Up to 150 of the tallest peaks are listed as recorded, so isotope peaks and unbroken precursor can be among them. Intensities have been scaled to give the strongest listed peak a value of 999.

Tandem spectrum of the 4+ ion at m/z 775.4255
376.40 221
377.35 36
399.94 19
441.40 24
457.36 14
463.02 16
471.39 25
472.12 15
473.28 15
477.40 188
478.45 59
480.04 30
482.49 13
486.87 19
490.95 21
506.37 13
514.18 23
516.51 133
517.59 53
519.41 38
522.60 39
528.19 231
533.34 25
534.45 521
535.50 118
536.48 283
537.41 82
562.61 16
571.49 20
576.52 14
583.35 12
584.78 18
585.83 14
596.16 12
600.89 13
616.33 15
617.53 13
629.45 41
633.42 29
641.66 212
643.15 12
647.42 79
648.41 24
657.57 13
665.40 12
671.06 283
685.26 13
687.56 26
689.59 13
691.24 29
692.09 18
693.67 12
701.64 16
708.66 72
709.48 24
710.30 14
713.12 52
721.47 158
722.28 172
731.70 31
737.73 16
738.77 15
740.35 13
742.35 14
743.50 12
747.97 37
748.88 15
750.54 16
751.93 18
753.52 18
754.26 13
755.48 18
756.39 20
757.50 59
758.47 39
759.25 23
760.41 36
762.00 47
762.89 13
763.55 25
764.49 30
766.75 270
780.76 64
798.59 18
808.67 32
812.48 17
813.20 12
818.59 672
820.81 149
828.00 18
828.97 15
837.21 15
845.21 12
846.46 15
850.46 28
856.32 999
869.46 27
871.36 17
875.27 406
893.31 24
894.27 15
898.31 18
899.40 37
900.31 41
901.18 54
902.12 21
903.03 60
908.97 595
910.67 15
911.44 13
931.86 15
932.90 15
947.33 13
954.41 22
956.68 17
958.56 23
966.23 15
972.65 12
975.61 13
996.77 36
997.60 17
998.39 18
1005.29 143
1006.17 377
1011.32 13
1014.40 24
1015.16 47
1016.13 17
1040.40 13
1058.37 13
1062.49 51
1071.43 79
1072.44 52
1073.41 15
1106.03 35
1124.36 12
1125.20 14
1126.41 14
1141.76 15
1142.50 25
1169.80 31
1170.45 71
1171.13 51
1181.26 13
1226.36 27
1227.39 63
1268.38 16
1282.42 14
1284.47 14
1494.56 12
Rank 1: VK[+229.1629]NNLC[+57.0215]LPIC[+57.0215]PPNIESMEILGTK[+229.1629]
Estimated probability: 99%
PTMs: a TMT 6/10/11-plex tag on K2, carbamidomethylation on C6, carbamidomethylation on C10 and a TMT 6/10/11-plex tag on K23; Monoisotopic mass: 3097.6744 Da; Bonds covered: 12 of 22; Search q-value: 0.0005; Protein's organism: Mus musculus; Measured neutral mass: 3097.673 Da; Order not shown by the fragments: V1-N3, N4-C6, P8-I9, I14-E15, S16-I19
Labelled peaks:
376.40,y1
377.35,y1 isotope
477.40,y2
478.45,y2 isotope
516.51,y3-H2O
517.59,y3-H2O isotope
534.45,y3
535.50,y3 isotope
536.48,b7 2+
571.49,b3
629.45,y4-H2O
641.66,b9 2+
647.42,y4
648.41,y4 isotope
721.47,b10 2+
818.59,b12 2+
820.81,y13-H2O 2+
875.27,b13 2+
958.56,b6
996.77,b15 2+

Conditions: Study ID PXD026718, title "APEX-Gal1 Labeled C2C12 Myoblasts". Taxonomy: Mus musculus. Lysate methanol-precipitated, dissolved in urea, reduced with TCEP, alkylated with iodoacetamide, biotinylated proteins enriched on streptavidin beads, trypsin digested, TMT labeled and pooled; EASY PepMap RSLC C18 nanoLC on Orbitrap Fusion Tribrid. Experimental condition: strain: C2C12; material: myoblast cells; treatment: APEX-galectin-1 proximity labeling; extract: streptavidin enrichment of biotinylated proteins. The digestion used trypsin. How were the spectra acquired? On Orbitrap Fusion, using CID. Fragment m/z values are accurate only to about 0.5.